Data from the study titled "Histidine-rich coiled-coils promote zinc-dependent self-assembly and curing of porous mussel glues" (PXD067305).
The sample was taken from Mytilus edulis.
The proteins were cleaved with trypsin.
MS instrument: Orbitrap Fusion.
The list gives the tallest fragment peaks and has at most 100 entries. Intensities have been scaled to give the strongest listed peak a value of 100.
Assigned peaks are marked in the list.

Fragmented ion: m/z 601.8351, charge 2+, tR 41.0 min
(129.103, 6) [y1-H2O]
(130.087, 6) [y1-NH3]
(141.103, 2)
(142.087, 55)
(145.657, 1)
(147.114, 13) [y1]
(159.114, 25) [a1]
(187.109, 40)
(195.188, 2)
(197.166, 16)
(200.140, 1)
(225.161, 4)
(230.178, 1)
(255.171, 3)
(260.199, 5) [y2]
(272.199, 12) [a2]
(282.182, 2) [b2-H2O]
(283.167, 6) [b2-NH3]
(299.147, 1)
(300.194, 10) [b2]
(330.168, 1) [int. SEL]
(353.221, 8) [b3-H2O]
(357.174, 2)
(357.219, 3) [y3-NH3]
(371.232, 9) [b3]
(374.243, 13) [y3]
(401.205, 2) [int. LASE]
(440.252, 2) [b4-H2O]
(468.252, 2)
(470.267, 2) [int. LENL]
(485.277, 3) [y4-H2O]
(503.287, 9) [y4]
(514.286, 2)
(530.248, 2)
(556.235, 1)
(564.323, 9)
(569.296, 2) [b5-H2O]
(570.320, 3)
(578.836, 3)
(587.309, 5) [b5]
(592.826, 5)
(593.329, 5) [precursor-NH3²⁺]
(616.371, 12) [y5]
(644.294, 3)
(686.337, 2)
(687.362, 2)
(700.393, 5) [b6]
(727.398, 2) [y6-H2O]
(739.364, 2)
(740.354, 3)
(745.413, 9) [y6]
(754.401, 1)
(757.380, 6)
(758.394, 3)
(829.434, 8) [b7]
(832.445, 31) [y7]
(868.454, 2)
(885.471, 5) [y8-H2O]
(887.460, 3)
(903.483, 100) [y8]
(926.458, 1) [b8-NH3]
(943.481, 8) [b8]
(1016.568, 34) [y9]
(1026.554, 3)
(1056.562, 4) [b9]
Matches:
1) K[Carboxymethyl]LASELENLK [likely, 75%]
Neutral mass: 1201.656 Da